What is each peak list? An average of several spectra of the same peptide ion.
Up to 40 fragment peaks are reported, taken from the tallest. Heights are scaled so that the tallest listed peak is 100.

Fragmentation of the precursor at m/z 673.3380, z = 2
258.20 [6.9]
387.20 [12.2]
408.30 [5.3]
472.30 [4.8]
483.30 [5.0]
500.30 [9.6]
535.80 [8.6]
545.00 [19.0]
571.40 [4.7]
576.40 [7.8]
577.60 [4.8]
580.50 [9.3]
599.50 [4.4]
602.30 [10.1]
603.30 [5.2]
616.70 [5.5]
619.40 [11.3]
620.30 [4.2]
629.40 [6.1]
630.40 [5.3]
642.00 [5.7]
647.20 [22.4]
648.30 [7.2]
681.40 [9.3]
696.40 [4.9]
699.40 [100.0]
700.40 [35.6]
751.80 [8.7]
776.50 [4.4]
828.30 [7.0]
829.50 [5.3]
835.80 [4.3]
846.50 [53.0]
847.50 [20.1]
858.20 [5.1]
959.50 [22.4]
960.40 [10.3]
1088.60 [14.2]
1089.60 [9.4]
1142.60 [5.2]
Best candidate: WAELFPGHGFGK
Conf.: firm, 99%
Modified residues: none
Molecular formula: C66H88N16O15
Share of listed intensity explained: 84%
Bond coverage: 7 of 11
Order taken from the database: G7-H8, G9-K12
Peak annotations: 258.20: b2, 387.20: b3, 408.30: y4, 472.30: a4, 483.30: b4-NH3, 500.30: b4, 535.80: y10-H2O^2, 545.00: y10^2, 571.40: y11-H2O^2, 580.50: y11^2, 602.30: y6, 603.30: y6 M+1, 619.40: a5, 629.40: b5-H2O, 647.20: b5, 648.30: b5 M+1, 681.40: y7-H2O, 699.40: y7, 700.40: y7 M+1, 846.50: y8, 847.50: y8 M+1, 959.50: y9, 960.40: y9 M+1, 1088.60: y10, 1089.60: y10 M+1

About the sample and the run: Material from Schizosaccharomyces pombe was analysed. MS2 fragmentation method: CID. Fragment masses are of low resolution, good to about 0.5 m/z.